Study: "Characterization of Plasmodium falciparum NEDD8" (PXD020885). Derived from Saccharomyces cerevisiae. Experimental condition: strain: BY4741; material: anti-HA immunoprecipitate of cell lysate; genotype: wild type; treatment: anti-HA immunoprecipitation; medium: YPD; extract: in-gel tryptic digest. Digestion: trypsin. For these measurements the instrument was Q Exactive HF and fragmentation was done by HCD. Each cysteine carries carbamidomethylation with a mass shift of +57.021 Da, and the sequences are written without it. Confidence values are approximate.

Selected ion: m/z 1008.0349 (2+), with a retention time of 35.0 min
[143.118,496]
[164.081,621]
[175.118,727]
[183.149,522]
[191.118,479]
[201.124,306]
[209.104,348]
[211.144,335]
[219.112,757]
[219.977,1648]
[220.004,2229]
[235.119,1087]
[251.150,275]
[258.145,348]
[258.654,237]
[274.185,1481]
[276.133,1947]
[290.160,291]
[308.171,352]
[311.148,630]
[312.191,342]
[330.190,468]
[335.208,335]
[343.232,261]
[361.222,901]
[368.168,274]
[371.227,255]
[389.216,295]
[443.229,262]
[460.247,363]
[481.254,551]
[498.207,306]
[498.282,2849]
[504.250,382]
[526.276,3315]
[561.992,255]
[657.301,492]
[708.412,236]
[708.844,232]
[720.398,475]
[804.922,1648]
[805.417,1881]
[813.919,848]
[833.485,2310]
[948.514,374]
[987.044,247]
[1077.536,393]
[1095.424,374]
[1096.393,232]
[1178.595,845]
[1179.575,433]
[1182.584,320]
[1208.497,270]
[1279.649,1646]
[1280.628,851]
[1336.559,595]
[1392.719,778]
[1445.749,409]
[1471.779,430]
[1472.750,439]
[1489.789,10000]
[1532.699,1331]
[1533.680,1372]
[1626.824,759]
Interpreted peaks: 175.118 is y1+ +R, 274.185 is y2+ +V, 460.247 is y4+ +GE, 720.398 is y6+ +FL, 833.485 is y7+ +I, 948.514 is y8+ +D, 1077.536 is y9+ +E, 1178.595 is y10+ +T, 1279.649 is y11+ +T, 1392.719 is y12+ +L, 1489.789 is y13+ +P, 1626.824 is y14+ +H, 813.919 is y14++, 219.112 is b2+ +AF, 276.133 is b3+ +G, 389.216 is b4+ +I, 526.276 is b5+ +H, 1182.584 is b11+, 443.229 is y4-NH3+, 1471.779 is y13-H2O+, 1472.750 is y13-NH3+, 804.922 is y14-H2O++, 805.417 is y14-NH3++, 191.118 is a2+, 361.222 is a4+, 498.282 is a5+, 183.149 is internal-PL-CO, 211.144 is internal-PL, 235.119 is internal-HP, 251.150 is internal-IH, 308.171 is internal-GIH, 312.191 is internal-PLT, 657.301 is internal-PLTTED
Rank 1: AFGIHPLTTEDIFLGEVR
Confidence: 0.99
Other contenders: none
PTMs: none; Formula: C93H143N23O27; Theoretical neutral mass: 2014.0524 Da; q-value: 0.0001; Observed mass: 2014.055 Da; Stretches of unproven order: A1-F2, F13-L14, G15-E16